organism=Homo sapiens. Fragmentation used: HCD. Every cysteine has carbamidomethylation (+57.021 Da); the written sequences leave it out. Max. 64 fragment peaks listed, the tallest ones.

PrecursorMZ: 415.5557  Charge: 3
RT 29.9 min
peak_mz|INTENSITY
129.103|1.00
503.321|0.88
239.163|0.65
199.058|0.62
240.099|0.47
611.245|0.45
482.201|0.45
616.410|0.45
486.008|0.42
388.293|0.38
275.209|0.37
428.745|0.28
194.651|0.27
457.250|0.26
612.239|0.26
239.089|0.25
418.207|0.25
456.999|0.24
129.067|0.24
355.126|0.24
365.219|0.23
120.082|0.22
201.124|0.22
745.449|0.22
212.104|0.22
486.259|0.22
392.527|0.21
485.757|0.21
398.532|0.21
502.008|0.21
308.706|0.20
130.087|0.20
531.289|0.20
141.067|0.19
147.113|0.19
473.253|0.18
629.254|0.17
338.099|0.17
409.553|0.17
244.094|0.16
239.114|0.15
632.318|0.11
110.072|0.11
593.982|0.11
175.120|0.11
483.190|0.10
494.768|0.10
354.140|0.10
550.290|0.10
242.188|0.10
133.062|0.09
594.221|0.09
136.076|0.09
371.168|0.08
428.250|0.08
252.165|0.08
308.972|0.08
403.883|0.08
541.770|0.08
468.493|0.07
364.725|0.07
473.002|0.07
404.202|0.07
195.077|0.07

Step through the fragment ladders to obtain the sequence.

The precursor, m/z 415.5557 with charge state 3+, has neutral mass 1243.645 Da.

Reading from the C-terminal end, the y series starts at water plus a proton (19.018):
y1 147.113: +128.095 = K
y2 275.209: +128.096 = K
y3 388.293: +113.084 = L/I
y4 503.321: +115.028 = D
y5 616.410: +113.089 = L/I
y6 745.449: +129.039 = E
Subtracting the last y ion from MH+: 499.20 = a stretch that the mass alone does not identify

Putting the steps together: [gap 499.20]ELDLKK. This is not a full sequence. L stands for leucine or isoleucine, which have the same mass.

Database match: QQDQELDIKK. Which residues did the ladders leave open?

- QQDQ: calculated 499.203, observed 499.20
The whole peptide comes to 1243.641 Da, against 1243.645 measured.

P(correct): 99%
Fragment assignments:
129.103 y(1)-18
503.321 y(4)
240.099 b(2)-17
611.245 b(5)-18
482.201 b(4)-18
616.410 y(5)
388.293 y(3)
275.209 y(2)
428.745 y(7)-17^2+
194.651 y(3)^2+
355.126 b(3)-17
745.449 y(6)
486.259 y(8)-17^2+
308.706 y(5)^2+
130.087 y(1)-17
147.113 y(1)
629.254 b(5)
409.553 precursor-18^3+
244.094 internal QD
239.114 b(2)-18
483.190 b(4)-17
494.768 y(8)^2+
354.140 b(3)-18
550.290 y(9)-17^2+
242.188 internal IK
428.250 y(7)-18^2+
252.165 y(4)^2+